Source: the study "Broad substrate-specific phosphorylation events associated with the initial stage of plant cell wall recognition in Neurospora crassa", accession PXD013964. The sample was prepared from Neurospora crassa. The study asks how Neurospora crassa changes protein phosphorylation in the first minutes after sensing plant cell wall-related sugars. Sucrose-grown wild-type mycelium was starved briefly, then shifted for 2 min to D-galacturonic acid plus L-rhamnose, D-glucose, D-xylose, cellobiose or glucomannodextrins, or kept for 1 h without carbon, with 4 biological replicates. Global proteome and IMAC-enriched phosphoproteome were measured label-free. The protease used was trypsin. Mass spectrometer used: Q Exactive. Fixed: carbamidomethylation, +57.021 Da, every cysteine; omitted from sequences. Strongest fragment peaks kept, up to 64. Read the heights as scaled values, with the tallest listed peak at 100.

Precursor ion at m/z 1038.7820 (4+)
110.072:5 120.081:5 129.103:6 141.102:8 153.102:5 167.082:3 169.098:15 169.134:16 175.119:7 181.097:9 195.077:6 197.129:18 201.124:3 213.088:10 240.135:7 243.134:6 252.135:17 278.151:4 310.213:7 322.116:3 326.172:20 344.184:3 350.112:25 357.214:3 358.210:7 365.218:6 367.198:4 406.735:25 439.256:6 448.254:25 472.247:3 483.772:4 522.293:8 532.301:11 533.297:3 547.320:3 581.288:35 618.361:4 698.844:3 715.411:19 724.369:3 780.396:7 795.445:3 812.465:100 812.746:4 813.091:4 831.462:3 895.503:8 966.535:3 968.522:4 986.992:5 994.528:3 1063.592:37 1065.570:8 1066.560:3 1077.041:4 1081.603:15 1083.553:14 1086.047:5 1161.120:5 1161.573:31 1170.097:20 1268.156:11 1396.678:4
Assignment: EKVDLFVHDPSEPAISHAPTPAPVIETIPAT[+79.9663]PPASSVVR [0.99]
Mods: phosphorylation on T31; Elemental formula: C184H292N47O60P; Calculated mass: 4151.0980 Da; Mass error: +0.2 ppm; Intensity explained: 85%; Bonds covered: 17 of 38; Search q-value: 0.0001; Measured neutral mass: 4151.099 Da; Residues whose order the peaks leave open: E1-V3, L5-V7, P10-E12, P13-A18, P19-T20, P21-A22, I25-I28, P29-T31, S35-V38
What each peak is:
110.072 5 H immonium
120.081 5 F immonium
129.103 6 ?
141.102 8 int PA-CO
153.102 5 ?
167.082 3 ?
169.098 15 int PA
169.134 16 int PV-CO
175.119 7 y1
181.097 9 ?
195.077 6 ?
197.129 18 int PV
201.124 3 int IS
213.088 10 int DP
240.135 7 b2-H2O
243.134 6 int IE
252.135 17 ?
278.151 4 ?
310.213 7 int PVI
322.116 3 ?
326.172 20 int IET-H2O
344.184 3 int IET
350.112 25 int PAT[+79.9663]
357.214 3 b3
358.210 7 y7++
365.218 6 int PAPV
367.198 4 int APTP
406.735 25 y8++
439.256 6 int PVIE
448.254 25 y9-H3PO4++
472.247 3 b4
483.772 4 y10-H3PO4++
522.293 8 ?
532.301 11 y11-H3PO4++
533.297 3 ?
547.320 3 y5
581.288 35 y11++
618.361 4 y6
698.844 3 b12++
715.411 19 y7
724.369 3 b20+++
780.396 7 b22+++
795.445 3 y8-NH3
812.465 100 y8
812.746 4 b23+++
813.091 4 ?
831.462 3 b7
895.503 8 y9-H3PO4
966.535 3 y10-H3PO4
968.522 4 b8
986.992 5 b18++
994.528 3 ?
1063.592 37 y11-H3PO4
1065.570 8 ?
1066.560 3 ?
1077.041 4 b20-H2O++
1081.603 15 ?
1083.553 14 b9
1086.047 5 b20++
1161.120 5 ?
1161.573 31 y11
1170.097 20 b22++
1268.156 11 b24++
1396.678 4 b12